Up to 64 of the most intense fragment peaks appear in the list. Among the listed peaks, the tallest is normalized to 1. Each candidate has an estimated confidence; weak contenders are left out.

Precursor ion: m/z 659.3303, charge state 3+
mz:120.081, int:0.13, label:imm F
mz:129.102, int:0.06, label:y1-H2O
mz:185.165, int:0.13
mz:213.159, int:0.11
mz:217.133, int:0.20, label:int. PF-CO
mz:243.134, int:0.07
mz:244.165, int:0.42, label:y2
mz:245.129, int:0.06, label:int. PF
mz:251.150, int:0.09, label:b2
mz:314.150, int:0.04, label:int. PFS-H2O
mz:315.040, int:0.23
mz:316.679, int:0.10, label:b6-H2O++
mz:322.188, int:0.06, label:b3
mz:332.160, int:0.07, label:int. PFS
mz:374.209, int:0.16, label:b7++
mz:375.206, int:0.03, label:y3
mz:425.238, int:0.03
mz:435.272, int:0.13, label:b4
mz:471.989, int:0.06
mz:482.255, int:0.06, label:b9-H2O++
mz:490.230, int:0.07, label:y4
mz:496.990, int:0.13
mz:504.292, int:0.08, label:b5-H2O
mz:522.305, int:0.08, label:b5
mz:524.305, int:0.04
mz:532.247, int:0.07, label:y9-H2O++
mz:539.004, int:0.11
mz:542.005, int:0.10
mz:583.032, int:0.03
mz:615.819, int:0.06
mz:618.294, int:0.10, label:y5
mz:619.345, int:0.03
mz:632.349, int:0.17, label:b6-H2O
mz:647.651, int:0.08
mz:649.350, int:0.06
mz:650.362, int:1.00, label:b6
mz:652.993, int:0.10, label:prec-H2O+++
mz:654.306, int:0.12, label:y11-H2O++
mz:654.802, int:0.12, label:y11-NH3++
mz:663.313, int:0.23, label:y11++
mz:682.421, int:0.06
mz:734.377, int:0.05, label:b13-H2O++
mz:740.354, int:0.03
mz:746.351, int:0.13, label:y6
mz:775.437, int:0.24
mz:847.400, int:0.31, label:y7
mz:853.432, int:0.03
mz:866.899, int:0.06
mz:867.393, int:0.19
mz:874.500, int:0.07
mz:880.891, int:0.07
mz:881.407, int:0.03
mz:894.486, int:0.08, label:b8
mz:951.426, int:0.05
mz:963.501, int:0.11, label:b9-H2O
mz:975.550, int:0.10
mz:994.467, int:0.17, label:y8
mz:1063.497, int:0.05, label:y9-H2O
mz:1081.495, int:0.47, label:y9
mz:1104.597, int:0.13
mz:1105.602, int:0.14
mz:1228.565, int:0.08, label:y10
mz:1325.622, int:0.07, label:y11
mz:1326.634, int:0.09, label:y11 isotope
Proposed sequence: HLALSQPFSFTQQDMPK at M+1 (prob. 0.90)
Formula: C89H135N23O26S; Calculated mass: 1973.9669 Da; Explained intensity: 69%; Bond coverage: 14 of 16; Species: Homo sapiens; Precursor neutral mass: 1974.969 Da (M+1 peak)

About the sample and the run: The sample under study is from Homo sapiens. Digested with trypsin. Fragmentation | HCD.